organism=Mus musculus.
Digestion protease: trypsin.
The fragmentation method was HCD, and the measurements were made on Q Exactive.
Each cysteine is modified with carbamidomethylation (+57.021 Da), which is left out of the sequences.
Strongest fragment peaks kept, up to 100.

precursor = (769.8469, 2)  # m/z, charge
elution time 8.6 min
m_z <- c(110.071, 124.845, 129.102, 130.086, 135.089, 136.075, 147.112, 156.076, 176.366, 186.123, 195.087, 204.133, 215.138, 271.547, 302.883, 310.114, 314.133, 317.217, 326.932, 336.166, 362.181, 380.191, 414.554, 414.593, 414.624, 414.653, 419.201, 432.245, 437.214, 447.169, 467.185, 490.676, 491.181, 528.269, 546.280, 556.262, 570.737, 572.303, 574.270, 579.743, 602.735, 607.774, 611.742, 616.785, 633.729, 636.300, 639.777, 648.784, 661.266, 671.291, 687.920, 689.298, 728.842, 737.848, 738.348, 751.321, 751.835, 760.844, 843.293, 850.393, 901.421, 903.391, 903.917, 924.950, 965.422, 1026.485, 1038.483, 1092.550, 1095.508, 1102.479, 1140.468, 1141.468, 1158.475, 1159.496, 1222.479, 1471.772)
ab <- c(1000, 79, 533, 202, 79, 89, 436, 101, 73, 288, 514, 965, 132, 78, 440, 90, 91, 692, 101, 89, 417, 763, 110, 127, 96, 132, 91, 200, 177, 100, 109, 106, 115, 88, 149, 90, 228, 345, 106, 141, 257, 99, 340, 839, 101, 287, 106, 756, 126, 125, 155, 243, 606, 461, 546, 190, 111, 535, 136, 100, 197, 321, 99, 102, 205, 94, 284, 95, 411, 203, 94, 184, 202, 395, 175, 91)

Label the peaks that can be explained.
110.071 [imm H] | 204.133 [y2] | 616.785 [y12-CH4SO²⁺] | 380.191 [b3] | 648.784 [y12²⁺] | 317.217 [y3] | 738.348 [precursor-CH4SO²⁺ 13C] | 760.844 [precursor-H2O²⁺] | 129.102 [y1-H2O] | 195.087 [internal HG] | 737.848 [precursor-CH4SO²⁺] | 147.112 [y1] | 362.181 [b3-H2O] | 1095.508 [y11-CH4SO] | 1159.496 [y11] | 572.303 [y6-CH4SO] | 611.742 [b11²⁺] | 903.391 [b8] | 186.123 [y2-H2O] | 636.300 [y6] | 1038.483 [y10-CH4SO] | 602.735 [b11-H2O²⁺] | 689.298 [b6] | 965.422 [y9] | 1102.479 [y10] | 130.086 [y1-NH3] | 1158.475 [b11-CH4SO] | 432.245 [y4] | 901.421 [y9-CH4SO] | 751.321 [y7] | 437.214 [b4] | 1222.479 [b11] | 546.280 [a5] | 215.138 [a2] | 671.291 [b6-H2O] | 467.185 [internal HDVD] | 574.270 [b5] | 639.777 [y12-H2O²⁺] | 447.169 [internal HGHD] | 850.393 [y8] | 419.201 [b4-H2O] | 556.262 [b5-H2O] | 310.114 [internal GHD]

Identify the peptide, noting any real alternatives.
{"EIHGHDVDGM[Oxidation]DLGK": 0.99}

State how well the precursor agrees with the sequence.
The theoretical m/z is 769.8488, which gives an error of -2.5 ppm.

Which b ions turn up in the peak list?
b3, b4, b5, b6, b8 and b11.